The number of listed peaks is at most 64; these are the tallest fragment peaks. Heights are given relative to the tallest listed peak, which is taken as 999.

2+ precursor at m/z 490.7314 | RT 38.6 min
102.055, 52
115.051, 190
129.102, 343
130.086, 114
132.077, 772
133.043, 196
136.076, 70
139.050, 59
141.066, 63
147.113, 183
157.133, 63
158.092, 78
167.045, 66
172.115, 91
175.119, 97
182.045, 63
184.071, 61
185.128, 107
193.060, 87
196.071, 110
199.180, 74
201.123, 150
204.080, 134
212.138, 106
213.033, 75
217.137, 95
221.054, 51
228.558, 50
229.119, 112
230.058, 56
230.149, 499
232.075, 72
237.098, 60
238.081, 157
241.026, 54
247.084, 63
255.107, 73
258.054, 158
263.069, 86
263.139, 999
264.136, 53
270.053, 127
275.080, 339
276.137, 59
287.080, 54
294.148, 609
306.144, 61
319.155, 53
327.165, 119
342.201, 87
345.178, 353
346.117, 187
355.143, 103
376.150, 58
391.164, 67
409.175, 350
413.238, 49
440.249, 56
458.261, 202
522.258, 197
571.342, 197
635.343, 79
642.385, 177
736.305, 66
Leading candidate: NC(+57.02)ALIDM(+15.99)K (confidence 0.99)
Modified residues: carbamidomethylation on C2 and oxidation on M7
Theoretical neutral mass: 979.4467 Da
Error: +1.6 ppm
Explained intensity: 47%
Bonds covered: 6 of 7
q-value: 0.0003
Protein match: Bifunctional phosphoribosylaminoimidazole carboxylase/phosphoribosylaminoimidazole succinocarboxamide synthetase (Paics, Q9I7S8)
Location: 189-196
Taxon: Drosophila melanogaster
Neutral mass: 979.448 Da
Ion assignments:
102.055, 52 <?>
115.051, 190 <?>
129.102, 343 <y(1)-H2O>
130.086, 114 <y(1)-NH3>
132.077, 772 <?>
133.043, 196 <imm C(cam)>
136.076, 70 <?>
139.050, 59 <?>
141.066, 63 <?>
147.113, 183 <y(1)>
157.133, 63 <?>
158.092, 78 <?>
167.045, 66 <?>
172.115, 91 <?>
175.119, 97 <?>
182.045, 63 <?>
184.071, 61 <?>
185.128, 107 <?>
193.060, 87 <?>
196.071, 110 <?>
199.180, 74 <?>
201.123, 150 <?>
204.080, 134 <?>
212.138, 106 <?>
213.033, 75 <?>
217.137, 95 <?>
221.054, 51 <?>
228.558, 50 <?>
229.119, 112 <?>
230.058, 56 <?>
230.149, 499 <y(2)-CH4SO>
232.075, 72 <?>
237.098, 60 <?>
238.081, 157 <?>
241.026, 54 <?>
247.084, 63 <a(2)>
255.107, 73 <?>
258.054, 158 <b(2)-NH3>
263.069, 86 <?>
263.139, 999 <?>
264.136, 53 <?>
270.053, 127 <?>
275.080, 339 <b(2)>
276.137, 59 <y(2)-H2O>
287.080, 54 <?>
294.148, 609 <y(2)>
306.144, 61 <?>
319.155, 53 <?>
327.165, 119 <?>
342.201, 87 <int LID>
345.178, 353 <y(6)-NH3 2+>
346.117, 187 <b(3)>
355.143, 103 <?>
376.150, 58 <int IDM(+15.99)>
391.164, 67 <y(3)-H2O>
409.175, 350 <y(3)>
413.238, 49 <int ALID>
440.249, 56 <?>
458.261, 202 <y(4)-CH4SO>
522.258, 197 <y(4)>
571.342, 197 <y(5)-CH4SO>
635.343, 79 <y(5)>
642.385, 177 <y(6)-CH4SO>
736.305, 66 <?>

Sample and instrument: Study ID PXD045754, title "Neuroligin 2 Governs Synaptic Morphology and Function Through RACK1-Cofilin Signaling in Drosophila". The material is from Drosophila melanogaster. Recorded for this sample: extract: affinity pull-down. Proteolysis was carried out with trypsin. Precursors were fragmented using HCD; instrument: Q Exactive.